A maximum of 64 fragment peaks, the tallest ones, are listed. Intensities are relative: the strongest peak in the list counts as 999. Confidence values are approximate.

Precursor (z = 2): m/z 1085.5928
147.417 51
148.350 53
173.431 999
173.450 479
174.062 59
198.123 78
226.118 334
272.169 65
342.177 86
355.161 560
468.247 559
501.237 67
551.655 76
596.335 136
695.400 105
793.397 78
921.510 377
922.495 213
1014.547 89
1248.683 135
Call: [+26.0157]-AQELINNIVVEPEVGKTYK (40%)
Interpreted peaks: a2 (198.123), b2 (226.118), int(INN) (342.177), b3 (355.161), b4 (468.247), y5 (596.335), y6 (695.400), y8 (921.510), b8 (922.495), y11 (1248.683)

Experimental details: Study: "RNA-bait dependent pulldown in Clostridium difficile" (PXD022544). The sample under study is from Clostridioides difficile 630. Recorded for this sample: strain: 630; material: cell lysate; extract: RNA-bait pull-down eluate (streptavidin beads). Digestion protease: trypsin. Mass spectrometer Orbitrap Fusion, fragmentation HCD.